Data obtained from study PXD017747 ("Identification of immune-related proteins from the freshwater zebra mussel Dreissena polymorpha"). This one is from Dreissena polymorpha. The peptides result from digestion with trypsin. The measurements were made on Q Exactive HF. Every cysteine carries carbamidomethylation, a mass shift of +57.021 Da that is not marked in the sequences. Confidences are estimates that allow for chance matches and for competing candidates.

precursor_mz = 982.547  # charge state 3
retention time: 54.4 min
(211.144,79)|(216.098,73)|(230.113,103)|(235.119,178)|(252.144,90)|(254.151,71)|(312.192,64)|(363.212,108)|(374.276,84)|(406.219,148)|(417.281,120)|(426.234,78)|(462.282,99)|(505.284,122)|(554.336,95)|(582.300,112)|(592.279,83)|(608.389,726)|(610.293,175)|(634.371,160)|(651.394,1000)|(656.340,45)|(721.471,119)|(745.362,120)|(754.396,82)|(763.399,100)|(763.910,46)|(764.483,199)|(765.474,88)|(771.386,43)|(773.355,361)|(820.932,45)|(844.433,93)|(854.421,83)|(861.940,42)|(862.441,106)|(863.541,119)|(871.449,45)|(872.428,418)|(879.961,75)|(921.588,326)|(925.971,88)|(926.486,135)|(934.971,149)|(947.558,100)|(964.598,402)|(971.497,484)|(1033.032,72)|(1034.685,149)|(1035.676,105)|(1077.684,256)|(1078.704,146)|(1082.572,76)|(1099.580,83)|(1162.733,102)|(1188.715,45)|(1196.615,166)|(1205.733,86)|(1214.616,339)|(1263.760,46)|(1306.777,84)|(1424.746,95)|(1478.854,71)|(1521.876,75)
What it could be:
#1 VTAGGSHYVVKDPLTNTQITVIPHK[+43.0058]VK: 0.90
PTMs: carbamylation on K25 | Species: Dreissena polymorpha
Assigned peaks: 417.281 y3; 554.336 y4; 651.394 y5; 764.483 y6; 863.541 y7; 964.598 y8; 1077.684 y9; 1205.733 y10; 1306.777 y11; 1521.876 y13; 610.293 b7; 773.355 b8; 872.428 b9; 971.497 b10; 1099.580 b11; 1214.616 b12; 656.340 b13 2+; 1424.746 b14; 763.399 b15 2+; 934.971 b18 2+; 634.371 y5-NH3; 947.558 y8-NH3; 1188.715 y10-NH3; 254.151 b3-H2O; 592.279 b7-H2O; 854.421 b9-H2O; 1082.572 b11-NH3; 1196.615 b12-H2O; 754.396 b15-H2O 2+; 861.940 b17-H2O 2+; 862.441 b17-NH3 2+; 925.971 b18-H2O 2+; 1033.032 b20-H2O 2+; 582.300 a7; 745.362 a8; 844.433 a9; 211.144 internal PL; 216.098 internal TN; 230.113 internal TQ; 235.119 internal PH; 312.192 internal PLT; 406.219 internal PHK[+43.0058]; 426.234 internal PLTN; 505.284 internal PHK[+43.0058]V